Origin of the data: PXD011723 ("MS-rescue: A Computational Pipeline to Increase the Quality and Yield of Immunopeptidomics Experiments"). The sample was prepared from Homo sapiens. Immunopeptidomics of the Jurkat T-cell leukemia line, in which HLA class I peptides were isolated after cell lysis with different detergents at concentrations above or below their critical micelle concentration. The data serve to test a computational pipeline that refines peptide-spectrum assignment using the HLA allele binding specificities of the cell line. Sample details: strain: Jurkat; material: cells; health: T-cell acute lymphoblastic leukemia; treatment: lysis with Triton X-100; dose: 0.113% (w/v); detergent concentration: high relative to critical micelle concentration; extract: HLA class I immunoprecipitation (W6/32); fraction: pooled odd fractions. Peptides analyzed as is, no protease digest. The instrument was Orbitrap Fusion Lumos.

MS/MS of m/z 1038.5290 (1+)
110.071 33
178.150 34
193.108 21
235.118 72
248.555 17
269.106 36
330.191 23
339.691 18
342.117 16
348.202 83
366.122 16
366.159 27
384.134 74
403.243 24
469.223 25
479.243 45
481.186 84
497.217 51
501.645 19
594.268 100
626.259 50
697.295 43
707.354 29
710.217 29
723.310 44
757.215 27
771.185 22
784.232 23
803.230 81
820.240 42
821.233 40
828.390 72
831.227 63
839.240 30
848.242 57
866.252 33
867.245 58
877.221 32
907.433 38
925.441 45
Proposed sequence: IPHMDIEAL 0.99
PTMs: none
Molecular formula: C46H75N11O14S
Theoretical neutral mass: 1037.5216 Da
Mass error: +0.2 ppm
Share of listed intensity explained: 43%
Bond coverage: 7 of 8
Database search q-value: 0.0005
Protein match: Large ribosomal subunit protein uL1 (RPL10A, P62906)
Location: 82-90
Protein's organism: Homo sapiens
Order not shown by the fragments: E7-A8
Ion assignments:
594.268: b5
481.186: internal PHMD
348.202: b3
384.134: internal HMD
828.390: y7
497.217: internal HMDI
925.441: y8
479.243: b4
723.310: internal PHMDIE
907.433: b8
110.071: immonium H
707.354: b6
366.159: internal PHM